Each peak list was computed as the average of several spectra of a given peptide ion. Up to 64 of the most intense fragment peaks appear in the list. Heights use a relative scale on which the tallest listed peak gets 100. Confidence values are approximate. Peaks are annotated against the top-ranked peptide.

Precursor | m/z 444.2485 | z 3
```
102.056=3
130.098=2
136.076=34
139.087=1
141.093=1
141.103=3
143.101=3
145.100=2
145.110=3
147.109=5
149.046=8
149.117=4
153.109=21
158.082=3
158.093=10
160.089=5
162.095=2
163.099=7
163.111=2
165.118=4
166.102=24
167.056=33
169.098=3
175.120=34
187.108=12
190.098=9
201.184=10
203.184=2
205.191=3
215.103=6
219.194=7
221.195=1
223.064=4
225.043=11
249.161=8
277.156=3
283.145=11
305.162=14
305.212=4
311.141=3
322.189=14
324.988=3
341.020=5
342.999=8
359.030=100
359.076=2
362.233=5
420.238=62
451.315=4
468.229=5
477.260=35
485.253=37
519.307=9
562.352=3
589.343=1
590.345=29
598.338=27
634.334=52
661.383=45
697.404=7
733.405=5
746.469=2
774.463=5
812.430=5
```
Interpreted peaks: y1+ at 175.120, y2+ at 322.189, y3+ at 485.253, y4+ at 598.338, y5+ at 697.404, y6+ at 812.430, b1+ at 420.238, b2+ at 519.307, b3+ at 634.334, b4+ at 733.405, y1-NH3+ at 158.093, y2-NH3+ at 305.162, y3-NH3+ at 468.229, Y immonium at 136.076, tag ion at 305.212
First choice: (+304.21)-DVDVLYFR
Assignment confidence: very high
Molecular formula: C55[13C]7H95N14[15N]O17
Theoretical neutral mass: 1329.7236 Da
Cleavages seen: 7 of 7
Protein's organism: Escherichia coli
Order not shown by the fragments: none

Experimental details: Species of origin: Escherichia coli. The data were collected using HCD fragmentation.